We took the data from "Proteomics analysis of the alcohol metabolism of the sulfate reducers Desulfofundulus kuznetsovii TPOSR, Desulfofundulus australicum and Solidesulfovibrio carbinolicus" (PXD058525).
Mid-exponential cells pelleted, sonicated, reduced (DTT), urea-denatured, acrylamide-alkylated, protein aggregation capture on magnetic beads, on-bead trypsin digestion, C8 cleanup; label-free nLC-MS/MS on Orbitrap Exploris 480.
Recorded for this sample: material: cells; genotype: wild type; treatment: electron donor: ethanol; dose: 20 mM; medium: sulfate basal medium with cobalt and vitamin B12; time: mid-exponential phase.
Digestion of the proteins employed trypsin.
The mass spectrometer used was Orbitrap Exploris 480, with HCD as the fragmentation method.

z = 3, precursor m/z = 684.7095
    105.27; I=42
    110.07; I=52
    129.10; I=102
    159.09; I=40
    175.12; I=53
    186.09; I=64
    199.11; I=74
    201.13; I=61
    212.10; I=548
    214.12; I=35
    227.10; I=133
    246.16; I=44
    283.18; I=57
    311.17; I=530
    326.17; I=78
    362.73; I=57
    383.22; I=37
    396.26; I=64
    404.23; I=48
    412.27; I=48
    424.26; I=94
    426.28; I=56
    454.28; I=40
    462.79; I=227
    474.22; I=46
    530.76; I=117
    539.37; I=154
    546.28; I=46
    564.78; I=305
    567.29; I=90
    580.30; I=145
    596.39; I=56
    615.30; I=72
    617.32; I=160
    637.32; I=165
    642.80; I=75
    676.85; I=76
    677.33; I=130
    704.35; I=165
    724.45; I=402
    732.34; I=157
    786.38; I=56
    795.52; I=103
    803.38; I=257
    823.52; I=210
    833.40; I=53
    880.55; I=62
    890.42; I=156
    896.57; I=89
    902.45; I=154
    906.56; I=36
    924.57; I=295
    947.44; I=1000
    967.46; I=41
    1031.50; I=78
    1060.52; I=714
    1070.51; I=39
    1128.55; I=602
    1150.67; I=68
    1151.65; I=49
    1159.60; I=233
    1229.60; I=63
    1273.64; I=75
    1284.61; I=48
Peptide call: RLGVIGQVTPEVADAYHAR
Match confidence: 0.99
Competing matches: none found
Calculated mass: 2051.0912 Da
Explained intensity: 42%
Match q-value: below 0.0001
Observed mass: 2051.107 Da
Identified fragments:
110.07: imm. H
175.12: y1
246.16: y2
326.17: PEV internal
362.73: b7++
383.22: y3
412.27: b8++
426.28: b4
454.28: b9-NH3++
462.79: b9++
539.37: b5
546.28: y4
564.78: y10++
596.39: b6
615.30: y11++
617.32: y5
724.45: b7
732.34: y6
795.52: a8
803.38: y7
823.52: b8
896.57: a9
902.45: y8
906.56: b9-H2O
924.57: b9
1031.50: y9
1128.55: y10
1150.67: b11
1229.60: y11